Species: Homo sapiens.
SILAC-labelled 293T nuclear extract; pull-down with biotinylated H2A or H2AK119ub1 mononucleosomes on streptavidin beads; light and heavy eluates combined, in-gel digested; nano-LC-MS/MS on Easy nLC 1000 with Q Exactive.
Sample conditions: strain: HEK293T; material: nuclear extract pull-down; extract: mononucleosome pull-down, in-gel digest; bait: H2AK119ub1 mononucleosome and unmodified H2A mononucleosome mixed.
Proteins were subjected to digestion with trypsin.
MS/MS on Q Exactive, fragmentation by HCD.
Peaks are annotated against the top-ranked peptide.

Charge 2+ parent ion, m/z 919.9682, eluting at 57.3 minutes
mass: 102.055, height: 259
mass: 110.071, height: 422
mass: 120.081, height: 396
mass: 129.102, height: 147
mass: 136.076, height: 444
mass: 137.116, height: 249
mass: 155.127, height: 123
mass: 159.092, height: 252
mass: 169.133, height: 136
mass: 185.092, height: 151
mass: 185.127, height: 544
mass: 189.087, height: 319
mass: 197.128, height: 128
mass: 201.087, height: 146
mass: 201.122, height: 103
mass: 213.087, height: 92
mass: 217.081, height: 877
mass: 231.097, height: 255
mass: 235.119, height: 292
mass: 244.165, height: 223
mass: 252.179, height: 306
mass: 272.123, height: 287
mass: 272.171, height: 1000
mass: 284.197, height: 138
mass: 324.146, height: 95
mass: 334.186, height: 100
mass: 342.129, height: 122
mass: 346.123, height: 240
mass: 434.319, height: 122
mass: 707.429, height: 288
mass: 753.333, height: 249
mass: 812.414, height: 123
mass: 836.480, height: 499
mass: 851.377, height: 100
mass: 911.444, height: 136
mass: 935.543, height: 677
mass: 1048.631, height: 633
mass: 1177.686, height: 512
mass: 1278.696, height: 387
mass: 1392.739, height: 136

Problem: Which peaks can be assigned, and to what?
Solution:
185.127: y1
434.319: y3
707.429: y5
836.480: y6
935.543: y7
1048.631: y8
1177.686: y9
1278.696: y10
1392.739: y11
217.081: b2
346.123: b3
189.087: a2
911.444: p-17(2+)
213.087: ET-18 internal
231.097: ET internal
102.055: imm(E)

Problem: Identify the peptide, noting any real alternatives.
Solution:
#1 SEETNTEIVEC[Carbamidomethyl]ILK[Label:13C(6)15N(2)]R[Label:13C(6)15N(4)] | confident, 99%

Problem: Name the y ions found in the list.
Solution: y1, y3, y5, y6, y7, y8, y9, y10 and y11.

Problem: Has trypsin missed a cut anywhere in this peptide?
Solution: None.

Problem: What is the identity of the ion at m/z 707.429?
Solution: The ion observed at m/z 707.429 is y5. It represents the last 5 residues (CILKR), charge 1+.